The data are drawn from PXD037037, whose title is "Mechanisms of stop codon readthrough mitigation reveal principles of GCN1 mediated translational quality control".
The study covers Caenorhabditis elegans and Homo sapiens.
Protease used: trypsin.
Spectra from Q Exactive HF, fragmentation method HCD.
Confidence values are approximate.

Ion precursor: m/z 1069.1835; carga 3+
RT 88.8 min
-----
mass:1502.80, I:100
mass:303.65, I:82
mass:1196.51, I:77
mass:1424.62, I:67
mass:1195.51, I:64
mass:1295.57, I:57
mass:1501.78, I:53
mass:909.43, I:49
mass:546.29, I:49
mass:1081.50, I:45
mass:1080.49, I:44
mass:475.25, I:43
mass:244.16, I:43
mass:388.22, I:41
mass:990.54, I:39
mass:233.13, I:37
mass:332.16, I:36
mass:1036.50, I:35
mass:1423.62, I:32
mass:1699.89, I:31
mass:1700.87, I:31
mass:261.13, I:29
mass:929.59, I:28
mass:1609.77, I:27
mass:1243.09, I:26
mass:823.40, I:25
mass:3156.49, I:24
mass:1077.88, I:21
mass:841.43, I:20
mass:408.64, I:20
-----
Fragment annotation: y4 at 388.22, y5 at 475.25, y6 at 546.29, y9 at 909.43, y11 at 1081.50, y12 at 1196.51, y13 at 1295.57, y14 at 1424.62, b10 at 990.54
Interpretation: LVSQTGPVHAPIFTM(ox)SVEVDGN(deam)SFEASGPSK - 0.80; or anything else - 0.20
Observed mass: 3204.529 Da